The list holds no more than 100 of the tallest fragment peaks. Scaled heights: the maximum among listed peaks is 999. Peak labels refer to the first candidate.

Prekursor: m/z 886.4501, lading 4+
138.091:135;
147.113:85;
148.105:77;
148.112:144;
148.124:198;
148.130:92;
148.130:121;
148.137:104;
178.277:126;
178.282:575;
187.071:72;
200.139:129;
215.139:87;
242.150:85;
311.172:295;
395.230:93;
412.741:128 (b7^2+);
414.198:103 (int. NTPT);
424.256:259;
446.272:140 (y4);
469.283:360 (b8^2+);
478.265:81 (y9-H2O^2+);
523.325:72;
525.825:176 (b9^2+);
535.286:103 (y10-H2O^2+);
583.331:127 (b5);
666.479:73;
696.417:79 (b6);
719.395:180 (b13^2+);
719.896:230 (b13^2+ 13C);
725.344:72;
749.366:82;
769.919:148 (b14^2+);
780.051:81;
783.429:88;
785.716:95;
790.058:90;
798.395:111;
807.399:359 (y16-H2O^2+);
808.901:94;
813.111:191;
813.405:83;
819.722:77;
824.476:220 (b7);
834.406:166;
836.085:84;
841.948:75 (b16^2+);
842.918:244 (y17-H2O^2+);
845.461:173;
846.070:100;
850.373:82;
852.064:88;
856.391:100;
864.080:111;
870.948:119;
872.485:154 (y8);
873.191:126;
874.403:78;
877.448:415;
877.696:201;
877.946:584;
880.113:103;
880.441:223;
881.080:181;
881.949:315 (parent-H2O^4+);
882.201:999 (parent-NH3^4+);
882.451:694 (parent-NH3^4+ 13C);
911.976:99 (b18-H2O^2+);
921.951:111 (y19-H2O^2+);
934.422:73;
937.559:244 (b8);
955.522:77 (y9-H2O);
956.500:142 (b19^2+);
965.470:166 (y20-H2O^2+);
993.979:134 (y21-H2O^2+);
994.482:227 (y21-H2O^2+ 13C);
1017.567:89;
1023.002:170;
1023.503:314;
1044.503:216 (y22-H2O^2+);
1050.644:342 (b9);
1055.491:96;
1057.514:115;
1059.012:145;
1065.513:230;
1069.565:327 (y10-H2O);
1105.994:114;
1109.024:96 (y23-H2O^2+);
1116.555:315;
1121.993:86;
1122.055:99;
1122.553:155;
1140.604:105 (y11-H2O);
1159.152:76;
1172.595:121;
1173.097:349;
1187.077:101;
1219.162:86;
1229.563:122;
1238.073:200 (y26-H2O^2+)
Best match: ARQQVLQLLGSNETGSSAAGTNSNANTPTLDSLAR 90%
PTMs: none | Molecular formula: C144H244N48O56 | Theoretical neutral mass: 3541.7721 Da | Mass error: -0.2 ppm | Backbone bonds with an ion: 11 of 34 | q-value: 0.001 | Protein match: Negative regulator of genetic competence ClpC/MecB (clpC, P37571) | Protein positions: 134-168 | Protein's organism: Bacillus subtilis | Residues the ladder does not order: A1-V5, G10-E13, G15-S16, S17-A19, G20-T27, P28-D31, S32-R35

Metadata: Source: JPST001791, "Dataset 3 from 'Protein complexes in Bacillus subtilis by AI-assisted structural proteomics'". Sample species: Bacillus subtilis subsp. subtilis str. 168. The sample: strain: 168; material: cells, soluble proteome; treatment: in-cell crosslinking with DSSO; extract: crosslinked peptides enriched by cation exchange and size exclusion chromatography. Peptides were generated by digestion with trypsin. Spectra were acquired on Orbitrap Fusion Lumos.